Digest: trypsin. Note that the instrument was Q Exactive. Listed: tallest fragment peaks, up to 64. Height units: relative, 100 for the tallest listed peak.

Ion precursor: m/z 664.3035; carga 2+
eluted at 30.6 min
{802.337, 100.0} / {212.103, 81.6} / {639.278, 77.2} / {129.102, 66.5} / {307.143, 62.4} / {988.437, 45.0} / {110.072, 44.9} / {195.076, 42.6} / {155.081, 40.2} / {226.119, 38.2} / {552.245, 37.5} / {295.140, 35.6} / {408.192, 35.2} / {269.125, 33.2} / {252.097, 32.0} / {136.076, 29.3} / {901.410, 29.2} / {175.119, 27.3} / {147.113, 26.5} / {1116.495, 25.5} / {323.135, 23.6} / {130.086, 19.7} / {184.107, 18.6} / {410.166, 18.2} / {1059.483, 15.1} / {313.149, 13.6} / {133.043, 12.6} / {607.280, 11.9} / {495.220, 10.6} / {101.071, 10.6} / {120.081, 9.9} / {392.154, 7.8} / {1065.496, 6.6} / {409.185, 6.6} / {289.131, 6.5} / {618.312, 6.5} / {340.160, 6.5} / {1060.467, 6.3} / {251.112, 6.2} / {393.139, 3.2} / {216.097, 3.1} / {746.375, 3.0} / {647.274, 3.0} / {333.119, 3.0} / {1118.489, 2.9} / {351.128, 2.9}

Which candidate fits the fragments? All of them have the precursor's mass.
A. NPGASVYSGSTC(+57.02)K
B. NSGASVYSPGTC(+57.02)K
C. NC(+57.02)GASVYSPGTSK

Selected: A, NPGASVYSGSTC(+57.02)K. The b and y ions that match come to 15 for A, 4 for B and 2 for C.

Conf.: 99%
Ions assigned: y1-H2O at 129.102 | y1-NH3 at 130.086 | immonium C(cam) at 133.043 | immonium Y at 136.076 | y1 at 147.113 | internal-PG at 155.081 | a2 at 184.107 | b2-NH3 at 195.076 | b2 at 212.103 | internal-GAS at 216.097 | internal-PGA at 226.119 | b3-H2O at 251.112 | b3-NH3 at 252.097 | b3 at 269.125 | y2-H2O at 289.131 | y2 at 307.143 | internal-PGAS at 313.149 | b4-NH3 at 323.135 | b4 at 340.160 | y3 at 408.192 | b5-H2O at 409.185 | b5-NH3 at 410.166 | y4 at 495.220 | y5 at 552.245 | y12++ at 607.280 | y6 at 639.278 | y7 at 802.337 | y8 at 901.410 | y9 at 988.437 | y10 at 1059.483 | y11 at 1116.495